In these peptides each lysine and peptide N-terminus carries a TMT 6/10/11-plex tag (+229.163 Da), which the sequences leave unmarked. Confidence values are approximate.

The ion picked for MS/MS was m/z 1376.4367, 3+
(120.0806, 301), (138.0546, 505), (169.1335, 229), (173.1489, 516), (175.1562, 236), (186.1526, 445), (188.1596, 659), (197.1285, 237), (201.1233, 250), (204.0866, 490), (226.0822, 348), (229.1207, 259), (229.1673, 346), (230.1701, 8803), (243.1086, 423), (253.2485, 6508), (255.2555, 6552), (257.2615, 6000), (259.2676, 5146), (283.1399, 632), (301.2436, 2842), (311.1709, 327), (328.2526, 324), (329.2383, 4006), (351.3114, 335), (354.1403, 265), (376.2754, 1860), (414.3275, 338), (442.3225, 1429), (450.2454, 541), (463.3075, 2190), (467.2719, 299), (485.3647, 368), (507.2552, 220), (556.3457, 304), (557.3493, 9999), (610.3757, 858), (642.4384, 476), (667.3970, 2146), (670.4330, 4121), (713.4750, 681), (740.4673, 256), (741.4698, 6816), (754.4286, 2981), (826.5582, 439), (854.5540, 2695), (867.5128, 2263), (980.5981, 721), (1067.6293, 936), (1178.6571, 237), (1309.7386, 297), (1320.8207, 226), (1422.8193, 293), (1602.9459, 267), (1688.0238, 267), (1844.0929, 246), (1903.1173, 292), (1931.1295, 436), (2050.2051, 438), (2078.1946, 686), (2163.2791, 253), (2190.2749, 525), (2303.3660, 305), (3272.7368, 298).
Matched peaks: 376.2754: y1+; 463.3075: y2+; 610.3757: y3+; 667.3970: y4+; 754.4286: y5+; 867.5128: y6+; 980.5981: y7+; 1067.6293: y8+; 329.2383: b1+; 442.3225: b2+; 557.3493: b3+; 670.4330: b4+; 741.4698: b5+; 854.5540: b6+; 1320.8207: b10+; 1602.9459: b13+; 1844.0929: b15+; 1931.1295: b16+; 2078.1946: b17+; 1178.6571: y9-NH3+; 301.2436: a1+; 414.3275: a2+; 642.4384: a4+; 713.4750: a5+; 826.5582: a6+; 2050.2051: a17+; 169.1335: int. PV-CO; 197.1285: int. PV; 201.1233: int. LS; 243.1086: int. NQ; 283.1399: int. PGQ; 311.1709: int. PVN; 467.2719: int. PVNR; 120.0806: F immonium; 230.1701: intact tag
Candidate: VLDLAIPVNRPGQIQSFLLSGNQNQQSILSGFSK
Confidence: 0.50
Competing matches: VLDLAIPVNRPGQLQSFLLSGNQNQQSILSGFSK (0.50)
Leucine and isoleucine cannot be told apart here.
Neutral mass: 4126.288 Da

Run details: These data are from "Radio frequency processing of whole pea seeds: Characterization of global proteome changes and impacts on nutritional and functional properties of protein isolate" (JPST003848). The sample originates from Lathyrus oleraceus subsp. oleraceus. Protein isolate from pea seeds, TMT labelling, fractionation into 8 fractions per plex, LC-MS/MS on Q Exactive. Sample details: material: seed protein isolate. The protease here was trypsin. The instrument in this experiment was Q Exactive.